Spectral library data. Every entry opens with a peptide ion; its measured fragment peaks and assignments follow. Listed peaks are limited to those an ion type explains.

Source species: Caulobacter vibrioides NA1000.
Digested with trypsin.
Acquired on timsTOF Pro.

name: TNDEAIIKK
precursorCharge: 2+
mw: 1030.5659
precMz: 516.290
mz_array: [242.185, 245.077, 275.206, 314.097, 316.112, 331.122, 355.271, 359.121, 370.280, 388.291, 429.197, 430.158, 442.159, 443.142, 460.167, 501.378, 503.207, 507.287, 531.201, 572.411, 644.288, 683.443, 701.453, 798.467, 816.480, 913.490, 930.523, 1031.569]
intensity_array: [8, 7, 25, 11, 26, 15, 4, 11, 6, 29, 25, 12, 8, 9, 8, 16, 5, 13, 20, 56, 15, 11, 45, 10, 95, 25, 50, 100]
ion: ["int IK", "int DE", "y_2", "b_3-NH3", "int DEA", "b_3", "int IIK", "int NDE", "y_3-H2O", "y_3", "int DEAI", "int NDEA", "b_4-H2O", "b_4-NH3", "b_4", "y_4", "a_5", "parent-H2O++", "b_5", "y_5", "b_6", "y_6-H2O", "y_6", "y_7-H2O", "y_7", "y_8-NH3", "y_8", "parent"]
Confidence: 0.99

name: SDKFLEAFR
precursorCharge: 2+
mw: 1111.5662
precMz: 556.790
mz_array: [276.170, 305.163, 313.150, 322.187, 331.162, 376.198, 391.199, 393.223, 450.234, 460.219, 478.229, 504.258, 522.267, 563.320, 591.312, 635.349, 720.355, 764.404, 782.418, 791.398, 893.489, 910.513, 1025.543, 1112.572]
intensity_array: [2, 2, 9, 3, 5, 3, 1, 18, 6, 9, 22, 5, 36, 3, 8, 92, 1, 3, 96, 1, 5, 36, 11, 100]
ion: ["int KF", "y_2-NH3", "b_3-H2O", "y_2", "b_3", "y_3-NH3", "int DKF", "y_3", "a_4", "b_4-H2O", "b_4", "y_4-H2O", "y_4", "a_5", "b_5", "y_5", "b_6", "y_6-H2O", "y_6", "b_7", "y_7-NH3", "y_7", "y_8", "parent"]
Confidence: 0.99

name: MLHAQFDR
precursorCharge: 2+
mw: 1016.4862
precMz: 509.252
mz_array: [251.148, 273.116, 290.145, 347.172, 364.182, 378.183, 382.193, 420.191, 437.216, 453.227, 548.251, 565.272, 636.311, 756.340, 773.368, 886.451, 1017.494]
intensity_array: [1, 2, 4, 2, 4, 1, 12, 6, 7, 1, 8, 32, 79, 8, 100, 24, 38]
ion: ["int LH", "y_2-NH3", "y_2", "int AQF", "b_3-H2O", "y_6-H2O++", "b_3", "y_3-NH3", "y_3", "b_4", "y_4-NH3", "y_4", "y_5", "y_6-NH3", "y_6", "y_7", "parent"]
Confidence: 0.99

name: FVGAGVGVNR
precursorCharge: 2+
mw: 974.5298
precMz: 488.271
mz_array: [219.145, 272.133, 289.164, 304.165, 428.222, 445.252, 479.762, 544.322, 584.314, 601.341, 672.382, 729.400, 828.470]
intensity_array: [6, 2, 3, 4, 4, 17, 1, 8, 2, 28, 10, 100, 13]
ion: ["a_2", "y_2-NH3", "y_2", "b_3", "y_4-NH3", "y_4", "parent-NH3++", "y_5", "y_6-NH3", "y_6", "y_7", "y_8", "y_9"]
Confidence: 0.99